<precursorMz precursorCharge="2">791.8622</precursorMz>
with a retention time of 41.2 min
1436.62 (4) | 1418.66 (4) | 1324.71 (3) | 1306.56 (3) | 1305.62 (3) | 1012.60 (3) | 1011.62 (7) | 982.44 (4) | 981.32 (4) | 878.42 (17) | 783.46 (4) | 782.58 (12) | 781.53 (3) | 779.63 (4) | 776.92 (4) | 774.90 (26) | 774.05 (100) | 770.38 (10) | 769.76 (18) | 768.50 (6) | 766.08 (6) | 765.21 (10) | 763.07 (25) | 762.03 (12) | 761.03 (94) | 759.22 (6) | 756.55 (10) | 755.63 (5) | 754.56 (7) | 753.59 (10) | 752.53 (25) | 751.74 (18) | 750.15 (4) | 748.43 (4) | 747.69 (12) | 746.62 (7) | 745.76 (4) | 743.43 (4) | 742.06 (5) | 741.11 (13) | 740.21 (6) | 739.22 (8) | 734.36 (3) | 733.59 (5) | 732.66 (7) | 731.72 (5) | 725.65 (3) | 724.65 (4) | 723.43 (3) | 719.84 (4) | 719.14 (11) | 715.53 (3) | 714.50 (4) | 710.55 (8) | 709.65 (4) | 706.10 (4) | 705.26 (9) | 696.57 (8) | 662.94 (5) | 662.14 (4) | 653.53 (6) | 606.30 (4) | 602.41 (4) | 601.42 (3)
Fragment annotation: y5 = 601.42, y6 = 714.50, b8 = 982.44, y9-NH3 = 1011.62, b11-H2O = 1305.62, b12-H2O = 1418.66, y9-NH3 iso1 = 1012.60
Best hit: QIMENAEINNIIK plus an iron(III) ion in place of three protons (+52.911 Da), site not determined
Probability: 40%
Not ruled out: anything else (prob. 60%)
Neutral mass: 1581.710 Da

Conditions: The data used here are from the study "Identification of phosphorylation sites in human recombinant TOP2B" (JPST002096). The biological source of the sample is Homo sapiens. The sample: strain: HEK293 (protein source); material: recombinant deubiquitinated TOP2B protein, gel band; method: nano C18 LC-MS/MS, LTQ-Orbitrap Velos Pro, CID top-10. Cleaved with trypsin. Fragmentation type: CID. Fragments were measured at unit resolution, so match them within 0.5 m/z.